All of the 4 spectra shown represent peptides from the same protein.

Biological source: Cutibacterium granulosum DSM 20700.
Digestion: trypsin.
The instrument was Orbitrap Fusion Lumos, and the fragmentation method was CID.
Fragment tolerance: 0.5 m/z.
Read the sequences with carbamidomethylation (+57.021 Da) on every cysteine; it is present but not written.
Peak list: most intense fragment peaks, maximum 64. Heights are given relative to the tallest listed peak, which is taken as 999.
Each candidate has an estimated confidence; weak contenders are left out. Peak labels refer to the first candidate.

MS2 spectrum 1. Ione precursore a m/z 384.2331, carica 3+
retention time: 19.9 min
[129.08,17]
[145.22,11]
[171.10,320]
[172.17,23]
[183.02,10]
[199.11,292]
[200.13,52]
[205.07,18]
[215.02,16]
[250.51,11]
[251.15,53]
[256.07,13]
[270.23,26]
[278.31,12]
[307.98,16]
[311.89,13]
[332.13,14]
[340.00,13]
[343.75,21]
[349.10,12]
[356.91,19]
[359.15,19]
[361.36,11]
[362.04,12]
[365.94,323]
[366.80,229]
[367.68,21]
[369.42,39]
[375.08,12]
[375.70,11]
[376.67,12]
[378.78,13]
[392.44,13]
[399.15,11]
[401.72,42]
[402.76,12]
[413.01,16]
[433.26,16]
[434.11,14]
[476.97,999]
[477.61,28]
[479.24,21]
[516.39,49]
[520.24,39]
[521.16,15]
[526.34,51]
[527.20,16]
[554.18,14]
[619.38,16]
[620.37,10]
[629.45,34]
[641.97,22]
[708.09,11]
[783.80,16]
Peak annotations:
mz,ion
171.10,a_2
199.11,b_2
270.23,b_3
369.42,b_4
476.97,y_9²⁺
520.24,y_5
521.16,y_5 13C
526.34,y_10²⁺
Possible sequences:
1. VVAVYVSTGKK - 0.99

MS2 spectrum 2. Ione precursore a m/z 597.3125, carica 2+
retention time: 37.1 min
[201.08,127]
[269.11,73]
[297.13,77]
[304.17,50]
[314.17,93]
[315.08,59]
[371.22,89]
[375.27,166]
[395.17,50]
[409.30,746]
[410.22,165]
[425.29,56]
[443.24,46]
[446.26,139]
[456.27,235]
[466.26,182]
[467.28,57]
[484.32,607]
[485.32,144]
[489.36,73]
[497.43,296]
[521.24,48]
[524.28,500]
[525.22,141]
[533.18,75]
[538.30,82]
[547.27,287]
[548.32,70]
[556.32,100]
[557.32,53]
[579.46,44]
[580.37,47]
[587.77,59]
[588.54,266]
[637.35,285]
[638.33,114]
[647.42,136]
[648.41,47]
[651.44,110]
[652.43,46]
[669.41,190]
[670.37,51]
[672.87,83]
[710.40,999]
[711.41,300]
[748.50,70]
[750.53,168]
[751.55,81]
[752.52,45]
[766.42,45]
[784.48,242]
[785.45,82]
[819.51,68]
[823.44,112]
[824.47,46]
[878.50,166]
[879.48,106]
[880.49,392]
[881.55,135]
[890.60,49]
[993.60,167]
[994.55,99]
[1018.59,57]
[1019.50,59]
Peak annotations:
mz,ion
201.08,b_2
304.17,y_2
314.17,b_3
371.22,b_4
375.27,y_3
446.26,y_4
466.26,b_5-H2O
467.28,b_5-H2O 13C
484.32,b_5
485.32,b_5 13C
497.43,y_9²⁺
547.27,y_5
548.32,y_5 13C
588.54,precursor-H2O²⁺
647.42,b_6
648.41,b_6 13C
710.40,y_6
711.41,y_6 13C
748.50,b_7
819.51,b_8
823.44,y_7
824.47,y_7 13C
880.49,y_8
881.55,y_8 13C
890.60,b_9
993.60,y_9
994.55,y_9 13C
1019.50,b_10
Possible sequences:
1. AELGIYTAAER - 0.99

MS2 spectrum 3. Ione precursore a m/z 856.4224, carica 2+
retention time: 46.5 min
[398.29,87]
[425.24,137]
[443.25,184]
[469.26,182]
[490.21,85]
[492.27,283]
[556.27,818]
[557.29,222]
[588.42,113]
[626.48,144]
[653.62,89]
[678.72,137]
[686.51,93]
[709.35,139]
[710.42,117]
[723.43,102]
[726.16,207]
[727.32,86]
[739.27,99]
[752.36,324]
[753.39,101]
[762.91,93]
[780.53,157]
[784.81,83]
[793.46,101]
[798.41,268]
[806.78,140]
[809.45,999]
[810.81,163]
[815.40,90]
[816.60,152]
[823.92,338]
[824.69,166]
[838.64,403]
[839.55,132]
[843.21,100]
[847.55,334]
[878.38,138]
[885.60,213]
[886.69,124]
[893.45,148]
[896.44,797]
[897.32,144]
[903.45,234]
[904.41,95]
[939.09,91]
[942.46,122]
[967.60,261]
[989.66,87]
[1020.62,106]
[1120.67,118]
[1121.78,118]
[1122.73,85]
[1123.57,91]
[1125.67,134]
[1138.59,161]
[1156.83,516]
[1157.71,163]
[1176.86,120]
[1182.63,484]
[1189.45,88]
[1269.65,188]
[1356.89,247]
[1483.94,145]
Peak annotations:
mz,ion
425.24,b_4-H2O
443.25,b_4
469.26,y_3
556.27,y_4
557.29,y_4 13C
626.48,y_13-H2O²⁺ or b_7-H2O
752.36,y_6
753.39,y_6 13C
798.41,b_9-H2O
809.45,y_7
847.55,precursor-H2O²⁺
896.44,y_8
897.32,y_8 13C
903.45,b_10
904.41,b_10 13C
942.46,b_11-H2O
967.60,y_9
1125.67,y_11
1138.59,b_13-H2O
1156.83,b_13
1157.71,b_13 13C
1182.63,y_12
1269.65,y_13
Possible sequences:
1. ELLSSGGTASGPVSFM[+15.9949]R - 0.99

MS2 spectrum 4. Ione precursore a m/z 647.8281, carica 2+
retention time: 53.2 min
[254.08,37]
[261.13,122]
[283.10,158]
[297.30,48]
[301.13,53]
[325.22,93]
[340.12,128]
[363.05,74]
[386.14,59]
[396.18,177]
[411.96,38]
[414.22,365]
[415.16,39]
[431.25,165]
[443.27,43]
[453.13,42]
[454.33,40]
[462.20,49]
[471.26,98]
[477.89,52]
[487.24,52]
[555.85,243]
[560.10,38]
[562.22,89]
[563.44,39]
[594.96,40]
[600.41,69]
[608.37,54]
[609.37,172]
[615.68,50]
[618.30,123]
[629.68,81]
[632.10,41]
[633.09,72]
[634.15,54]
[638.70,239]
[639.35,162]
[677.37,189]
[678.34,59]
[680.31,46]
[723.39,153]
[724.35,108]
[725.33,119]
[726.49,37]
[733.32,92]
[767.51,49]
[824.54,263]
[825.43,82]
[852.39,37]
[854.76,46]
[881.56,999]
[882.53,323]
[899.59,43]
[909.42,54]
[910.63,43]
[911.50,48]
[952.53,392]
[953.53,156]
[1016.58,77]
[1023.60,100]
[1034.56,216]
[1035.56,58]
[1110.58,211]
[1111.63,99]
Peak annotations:
mz,ion
254.08,b_3-H2O
261.13,y_3
325.22,b_4-H2O
386.14,a_5
396.18,b_5-H2O
414.22,b_5
415.16,b_5 13C
431.25,y_5
443.27,a_6
471.26,b_6
555.85,y_12²⁺
562.22,y_6
600.41,b_7-H2O
618.30,b_7
638.70,precursor-H2O²⁺
677.37,y_7
678.34,y_7 13C
733.32,b_8
824.54,y_8
825.43,y_8 13C
881.56,y_9
882.53,y_9 13C
952.53,y_10
953.53,y_10 13C
1016.58,b_11-H2O
1023.60,y_11
1034.56,b_11
1035.56,b_11 13C
1110.58,y_12
1111.63,y_12 13C
Possible sequences:
1. ALSAAGFDMGIGGK - 0.99

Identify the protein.
Vitamin B12-dependent ribonucleotide reductase (H641_01046, U1FF72).

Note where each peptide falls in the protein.
VVAVYVSTGKK (98-108), ELLSSGGTASGPVSFMR (196-212), ALSAAGFDMGIGGK (259-272), AELGIYTAAER (836-846).

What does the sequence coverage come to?
Covered: 53 of 950 residues = 6%.